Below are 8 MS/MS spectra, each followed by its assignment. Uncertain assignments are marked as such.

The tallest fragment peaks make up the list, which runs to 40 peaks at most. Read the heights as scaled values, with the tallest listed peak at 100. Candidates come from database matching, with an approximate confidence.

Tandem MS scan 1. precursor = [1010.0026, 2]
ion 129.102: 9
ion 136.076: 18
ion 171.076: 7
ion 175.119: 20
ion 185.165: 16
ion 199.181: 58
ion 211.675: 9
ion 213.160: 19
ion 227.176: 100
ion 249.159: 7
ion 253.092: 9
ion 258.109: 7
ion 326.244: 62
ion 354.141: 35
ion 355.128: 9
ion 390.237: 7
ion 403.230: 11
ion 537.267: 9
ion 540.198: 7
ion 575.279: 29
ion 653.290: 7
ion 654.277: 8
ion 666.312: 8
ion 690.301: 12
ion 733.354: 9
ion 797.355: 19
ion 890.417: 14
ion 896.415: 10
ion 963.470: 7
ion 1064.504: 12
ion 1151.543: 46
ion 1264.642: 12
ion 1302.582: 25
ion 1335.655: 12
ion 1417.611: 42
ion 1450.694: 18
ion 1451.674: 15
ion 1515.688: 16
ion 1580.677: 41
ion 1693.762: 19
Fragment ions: 136.076: Y immonium; 175.119: y(1); 185.165: internal-IV-CO; 199.181: a(2); 213.160: internal-IV; 227.176: b(2); 326.244: b(3); 403.230: y(3); 575.279: y(5); 690.301: y(6); 890.417: y(8); 1302.582: y(12); 1417.611: y(13); 1580.677: y(14); 1693.762: y(15)
Shortlist:
1) LIVLYDSN(-nh3)DISLDGDLDR 70%
2) another sequence or form 30%

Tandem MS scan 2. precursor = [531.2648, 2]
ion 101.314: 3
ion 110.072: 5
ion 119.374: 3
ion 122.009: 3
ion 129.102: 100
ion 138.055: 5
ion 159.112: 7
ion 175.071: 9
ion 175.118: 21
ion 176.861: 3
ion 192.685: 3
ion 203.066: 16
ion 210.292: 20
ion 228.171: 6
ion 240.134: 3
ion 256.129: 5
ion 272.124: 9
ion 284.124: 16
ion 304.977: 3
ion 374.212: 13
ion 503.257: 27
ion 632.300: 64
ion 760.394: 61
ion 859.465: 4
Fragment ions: 175.071: a(2); 175.118: y(1); 203.066: b(2); 228.171: internal-VK; 284.124: b(3)-H2O; 374.212: y(3); 503.257: y(4); 632.300: y(5); 760.394: y(6); 859.465: y(7)
Shortlist:
1) DSVKEEAQR 99%
Modified residues: none; Bond coverage: 6 of 8; Taxon: Bacillus subtilis

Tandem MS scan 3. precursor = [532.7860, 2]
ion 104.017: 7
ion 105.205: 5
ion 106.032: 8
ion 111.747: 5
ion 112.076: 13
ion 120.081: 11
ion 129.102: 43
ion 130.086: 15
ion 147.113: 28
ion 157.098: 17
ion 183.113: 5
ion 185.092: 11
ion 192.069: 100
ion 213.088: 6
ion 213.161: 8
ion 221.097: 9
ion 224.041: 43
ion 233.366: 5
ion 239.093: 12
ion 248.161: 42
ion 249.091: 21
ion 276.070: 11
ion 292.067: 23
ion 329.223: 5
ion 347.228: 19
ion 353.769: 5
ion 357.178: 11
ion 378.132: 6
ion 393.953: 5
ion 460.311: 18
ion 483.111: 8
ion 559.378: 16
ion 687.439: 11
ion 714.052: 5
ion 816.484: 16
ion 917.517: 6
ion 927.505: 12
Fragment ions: no ion series assigned
Shortlist: no confident match

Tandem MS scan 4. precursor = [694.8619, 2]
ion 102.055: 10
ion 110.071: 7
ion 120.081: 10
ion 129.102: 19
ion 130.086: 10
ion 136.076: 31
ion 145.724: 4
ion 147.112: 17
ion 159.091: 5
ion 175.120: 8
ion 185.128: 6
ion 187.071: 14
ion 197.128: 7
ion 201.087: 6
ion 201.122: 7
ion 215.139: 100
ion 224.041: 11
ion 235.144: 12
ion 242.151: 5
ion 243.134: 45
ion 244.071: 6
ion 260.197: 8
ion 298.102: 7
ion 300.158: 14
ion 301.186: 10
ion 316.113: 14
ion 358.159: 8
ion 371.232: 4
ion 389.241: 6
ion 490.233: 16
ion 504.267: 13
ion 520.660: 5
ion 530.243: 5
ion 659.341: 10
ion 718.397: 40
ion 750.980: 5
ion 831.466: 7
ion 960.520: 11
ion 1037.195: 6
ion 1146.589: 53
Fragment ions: 102.055: E immonium; 129.102: y(1)-H2O; 130.086: y(1)-NH3; 147.112: y(1); 187.071: internal-EG; 215.139: a(2); 243.134: b(2); 260.197: y(2); 298.102: internal-EGE-H2O; 300.158: b(3); 316.113: internal-EGE; 358.159: internal-IDE; 371.232: y(3)-H2O; 389.241: y(3); 504.267: y(4); 718.397: y(6); 960.520: y(8); 1146.589: y(10)
Shortlist:
1) LEGEEITIDELK 99%
Modified residues: none; Bond coverage: 8 of 11; Taxon: Bacillus subtilis

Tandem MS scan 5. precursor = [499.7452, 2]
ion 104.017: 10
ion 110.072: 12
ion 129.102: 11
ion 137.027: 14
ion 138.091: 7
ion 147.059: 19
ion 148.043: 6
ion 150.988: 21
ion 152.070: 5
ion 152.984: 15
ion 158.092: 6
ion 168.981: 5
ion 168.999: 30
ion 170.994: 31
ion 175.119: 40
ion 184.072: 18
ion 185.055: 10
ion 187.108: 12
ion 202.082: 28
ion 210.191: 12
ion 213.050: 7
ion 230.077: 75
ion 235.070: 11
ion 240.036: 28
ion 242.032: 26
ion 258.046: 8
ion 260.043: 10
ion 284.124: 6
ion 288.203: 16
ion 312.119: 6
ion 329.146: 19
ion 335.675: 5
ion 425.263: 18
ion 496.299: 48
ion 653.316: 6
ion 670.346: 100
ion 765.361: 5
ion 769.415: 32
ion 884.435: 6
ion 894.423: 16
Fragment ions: 110.072: H immonium; 158.092: y(1)-NH3; 175.119: y(1); 202.082: a(2); 213.050: b(2)-NH3; 230.077: b(2); 288.203: y(2); 312.119: b(3)-NH3; 329.146: b(3); 335.675: y(5)^2; 425.263: y(3); 496.299: y(4); 653.316: y(5)-NH3; 670.346: y(5); 769.415: y(6); 884.435: y(7)
Shortlist:
1) NDVC[+71.0371]AHIR 90%
Taxon: Bacillus subtilis

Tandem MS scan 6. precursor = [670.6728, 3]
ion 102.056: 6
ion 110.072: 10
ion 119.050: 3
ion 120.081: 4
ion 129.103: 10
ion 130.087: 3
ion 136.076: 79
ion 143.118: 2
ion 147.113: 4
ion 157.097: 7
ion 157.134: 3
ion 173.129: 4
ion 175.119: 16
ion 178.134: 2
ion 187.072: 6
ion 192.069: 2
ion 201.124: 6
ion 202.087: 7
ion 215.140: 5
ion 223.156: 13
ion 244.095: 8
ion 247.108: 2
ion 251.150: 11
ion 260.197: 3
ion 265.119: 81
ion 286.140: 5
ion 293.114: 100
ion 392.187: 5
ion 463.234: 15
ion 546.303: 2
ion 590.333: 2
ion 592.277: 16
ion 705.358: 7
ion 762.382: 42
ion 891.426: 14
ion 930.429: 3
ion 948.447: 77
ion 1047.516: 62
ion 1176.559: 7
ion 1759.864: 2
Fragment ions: no ion series assigned
Shortlist: no reliable match

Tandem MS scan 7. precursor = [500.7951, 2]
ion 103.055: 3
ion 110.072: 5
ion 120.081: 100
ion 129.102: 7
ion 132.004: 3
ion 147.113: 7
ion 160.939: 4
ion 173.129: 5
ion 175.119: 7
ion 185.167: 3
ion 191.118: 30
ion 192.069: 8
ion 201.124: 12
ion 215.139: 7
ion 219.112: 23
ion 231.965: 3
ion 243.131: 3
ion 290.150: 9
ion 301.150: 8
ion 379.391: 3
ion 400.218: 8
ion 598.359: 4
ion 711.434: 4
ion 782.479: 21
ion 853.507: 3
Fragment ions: 120.081: F immonium; 129.102: y(1)-H2O; 147.113: y(1); 191.118: a(2); 219.112: b(2); 290.150: b(3); 301.150: y(3); 400.218: y(4); 598.359: y(6); 711.434: y(7); 782.479: y(8); 853.507: y(9)
Shortlist:
1) FAALVVVGD(-h2o)K 90%
Modified residues: dehydration on D9; Bond coverage: 7 of 9; Taxon: Bacillus subtilis

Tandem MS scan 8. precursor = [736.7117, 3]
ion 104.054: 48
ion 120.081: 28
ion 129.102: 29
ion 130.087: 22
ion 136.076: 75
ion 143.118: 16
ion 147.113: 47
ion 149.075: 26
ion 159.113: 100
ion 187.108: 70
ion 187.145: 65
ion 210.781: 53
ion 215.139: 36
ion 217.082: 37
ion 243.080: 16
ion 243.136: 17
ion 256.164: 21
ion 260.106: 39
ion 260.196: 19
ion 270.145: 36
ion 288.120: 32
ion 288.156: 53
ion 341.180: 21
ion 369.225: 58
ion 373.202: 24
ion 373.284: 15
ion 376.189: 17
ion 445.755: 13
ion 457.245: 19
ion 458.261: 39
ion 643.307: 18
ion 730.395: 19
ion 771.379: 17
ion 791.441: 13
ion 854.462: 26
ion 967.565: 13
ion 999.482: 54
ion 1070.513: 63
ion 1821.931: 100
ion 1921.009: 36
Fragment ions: 104.054: M immonium; 129.102: y(1)-H2O; 130.087: y(1)-NH3; 136.076: Y immonium; 147.113: y(1); 187.145: y(3)^2; 217.082: b(2); 260.196: y(2); 288.120: b(3); 373.284: y(3); 771.379: b(14)^2; 1821.931: y(15); 1921.009: y(16)
Shortlist:
1) TN(deam)AVAVEDLREVDQYMLIK 90%
Modified residues: deamidation on N2; Bond coverage: 7 of 18; Taxon: Bacillus subtilis

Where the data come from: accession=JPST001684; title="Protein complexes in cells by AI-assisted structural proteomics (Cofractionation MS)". The sample is from Bacillus subtilis subsp. subtilis str. 168. Proteolytic enzyme: trypsin. Tandem mass spectra were obtained on Q Exactive.